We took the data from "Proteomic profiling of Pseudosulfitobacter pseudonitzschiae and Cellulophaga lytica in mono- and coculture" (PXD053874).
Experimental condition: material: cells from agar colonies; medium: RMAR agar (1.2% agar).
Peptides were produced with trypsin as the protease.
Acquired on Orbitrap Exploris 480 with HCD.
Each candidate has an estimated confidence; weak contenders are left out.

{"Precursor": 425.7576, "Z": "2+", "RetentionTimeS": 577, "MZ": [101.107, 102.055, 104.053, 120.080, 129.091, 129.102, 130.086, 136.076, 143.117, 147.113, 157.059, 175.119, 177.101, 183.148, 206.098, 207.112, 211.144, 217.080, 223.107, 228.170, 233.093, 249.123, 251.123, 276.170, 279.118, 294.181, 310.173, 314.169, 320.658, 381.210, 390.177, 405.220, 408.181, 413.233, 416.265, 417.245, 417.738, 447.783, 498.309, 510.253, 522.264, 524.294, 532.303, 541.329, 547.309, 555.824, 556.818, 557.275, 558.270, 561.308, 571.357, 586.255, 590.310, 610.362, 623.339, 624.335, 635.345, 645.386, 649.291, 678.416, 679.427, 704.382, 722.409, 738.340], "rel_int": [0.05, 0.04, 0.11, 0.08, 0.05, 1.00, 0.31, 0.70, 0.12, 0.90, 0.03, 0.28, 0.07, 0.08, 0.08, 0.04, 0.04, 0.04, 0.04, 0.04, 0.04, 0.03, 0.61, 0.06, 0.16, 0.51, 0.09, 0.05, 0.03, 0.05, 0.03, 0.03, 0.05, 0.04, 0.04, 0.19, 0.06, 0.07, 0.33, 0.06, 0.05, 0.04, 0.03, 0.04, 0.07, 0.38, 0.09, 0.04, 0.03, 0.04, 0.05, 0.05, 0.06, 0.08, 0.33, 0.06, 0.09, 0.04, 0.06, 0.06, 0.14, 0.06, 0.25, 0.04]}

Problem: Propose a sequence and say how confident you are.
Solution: KVIEAYK (secure)

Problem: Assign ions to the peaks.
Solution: {"a(1)": 101.107, "immonium E": 102.055, "y(1)-H2O": 129.102, "y(1)-NH3": 130.086, "immonium Y": 136.076, "y(1)": 147.113, "b(2)-NH3": 211.144, "b(2)": 228.170, "y(2)": 310.173, "internal IEA": 314.169, "y(3)": 381.210, "precursor-NH3++": 417.245, "y(4)": 510.253, "b(5)": 541.329, "y(5)": 623.339, "y(6)": 722.409}